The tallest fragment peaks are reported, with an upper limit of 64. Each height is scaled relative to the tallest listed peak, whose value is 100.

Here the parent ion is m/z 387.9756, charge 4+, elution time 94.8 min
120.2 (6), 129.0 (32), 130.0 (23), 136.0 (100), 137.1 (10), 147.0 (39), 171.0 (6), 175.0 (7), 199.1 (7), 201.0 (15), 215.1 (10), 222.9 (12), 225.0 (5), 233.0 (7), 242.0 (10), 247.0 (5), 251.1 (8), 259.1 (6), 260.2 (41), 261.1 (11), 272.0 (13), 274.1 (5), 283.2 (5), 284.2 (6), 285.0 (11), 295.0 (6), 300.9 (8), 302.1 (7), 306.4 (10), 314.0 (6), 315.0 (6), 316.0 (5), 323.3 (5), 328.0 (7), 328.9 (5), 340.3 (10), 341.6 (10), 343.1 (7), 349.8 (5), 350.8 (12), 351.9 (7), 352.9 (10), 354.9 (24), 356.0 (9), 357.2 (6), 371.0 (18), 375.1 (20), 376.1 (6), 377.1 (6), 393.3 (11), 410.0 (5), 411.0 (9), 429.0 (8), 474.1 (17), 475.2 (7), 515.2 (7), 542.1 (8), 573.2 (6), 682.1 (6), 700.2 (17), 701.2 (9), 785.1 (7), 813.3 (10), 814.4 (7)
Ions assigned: 147.0 y1 +K, 260.2 y2 +L, 375.1 y3 +D, 474.1 y4 +V, 573.2 y5 +V, 429.0 b3 +KYH, 215.1 b3²⁺, 542.1 b4 +I, 315.0 b5²⁺ +S, 700.2 b6 +A, 350.8 b6²⁺, 813.3 b7 +L, 129.0 y1-H2O, 242.0 y2-H2O, 411.0 b3-H2O, 341.6 b6-H2O²⁺, 272.0 b7³⁺ or b4²⁺, 136.0 immonium Y, 376.1 y3 M+1, 475.2 y4 M+1, 701.2 b6 M+1, 814.4 b7 M+1
Match: KYHISALYVVDLK [near certain, 99%]
Modifications: none
Theoretical neutral mass: 1547.8712 Da
Precursor mass error: +1.4 ppm
Share of listed intensity explained: 53%
Backbone bonds with an ion: 10 of 12
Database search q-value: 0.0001
Measured neutral mass: 1547.873 Da

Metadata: The material is from Homo sapiens. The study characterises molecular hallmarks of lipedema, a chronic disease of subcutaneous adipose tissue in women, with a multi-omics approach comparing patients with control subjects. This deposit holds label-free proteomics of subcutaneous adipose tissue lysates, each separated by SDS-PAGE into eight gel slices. Conditions of this sample: run type: fraction series; material: subcutaneous adipose tissue; fraction: gel slice 1. Cleavage enzyme: trypsin. Measurements were performed with Orbitrap Fusion Lumos as the instrument. The fragment scans are low resolution (about ±0.5 m/z).